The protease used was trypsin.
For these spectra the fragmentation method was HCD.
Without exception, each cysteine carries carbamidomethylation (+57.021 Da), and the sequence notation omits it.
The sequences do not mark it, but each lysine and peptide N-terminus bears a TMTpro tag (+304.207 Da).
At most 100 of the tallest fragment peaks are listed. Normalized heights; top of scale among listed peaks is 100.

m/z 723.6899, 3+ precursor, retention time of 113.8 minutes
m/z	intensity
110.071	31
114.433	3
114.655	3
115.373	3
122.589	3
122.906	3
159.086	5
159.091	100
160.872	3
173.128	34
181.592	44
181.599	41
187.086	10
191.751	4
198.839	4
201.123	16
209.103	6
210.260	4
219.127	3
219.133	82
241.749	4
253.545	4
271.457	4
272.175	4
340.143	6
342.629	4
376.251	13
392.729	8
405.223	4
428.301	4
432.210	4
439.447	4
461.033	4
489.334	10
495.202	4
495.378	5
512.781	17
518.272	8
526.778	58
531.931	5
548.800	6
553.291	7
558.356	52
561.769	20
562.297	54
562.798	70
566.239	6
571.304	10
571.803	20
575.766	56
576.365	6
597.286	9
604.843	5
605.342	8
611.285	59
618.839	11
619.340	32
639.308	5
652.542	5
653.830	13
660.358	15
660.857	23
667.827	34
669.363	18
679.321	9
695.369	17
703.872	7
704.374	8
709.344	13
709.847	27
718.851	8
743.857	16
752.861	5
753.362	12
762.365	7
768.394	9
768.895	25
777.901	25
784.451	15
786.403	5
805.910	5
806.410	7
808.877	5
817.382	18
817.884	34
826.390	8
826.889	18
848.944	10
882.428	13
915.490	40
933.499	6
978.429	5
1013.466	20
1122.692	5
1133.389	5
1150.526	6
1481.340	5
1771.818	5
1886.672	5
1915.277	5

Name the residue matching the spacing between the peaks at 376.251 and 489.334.
The gap equals 113.083 and corresponds to leucine or isoleucine (L/I), which has a residue mass of 113.084.

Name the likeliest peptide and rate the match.
ALS[Phospho]PEMHAITSEWISL (99%)

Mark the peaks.
110.07 = imm. H, 159.09 = imm. W, 201.12 = y2-18, 209.10 = HA internal, 219.13 = y2, 340.14 = MHA internal, 376.25 = b1, 489.33 = b2, 495.20 = PEMH internal, 526.78 = b7-98^2+, 558.36 = b3-98, 562.30 = b8-98^2+, 562.80 = b8-98^2+ M+1, 566.24 = PEMHA internal, 575.77 = b7^2+, 611.29 = b8^2+, 618.84 = b9-98^2+, 667.83 = b9^2+, 669.36 = b10-98^2+, 679.32 = PEMHAI internal, 709.34 = b10-18^2+, 752.86 = b11-18^2+, 784.45 = b5-98, 817.38 = b12-18^2+, 817.88 = b12-18^2+ M+1, 826.39 = b12^2+, 882.43 = b5, 915.49 = b6-98, 1013.47 = b6, 1150.53 = b7

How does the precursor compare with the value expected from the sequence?
We calculate m/z 723.6923, so the error is -3.3 ppm.

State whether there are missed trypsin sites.
None present.

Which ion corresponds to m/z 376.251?
The ion at m/z 376.251 is b1, corresponding to the first residue (A), charge 1+.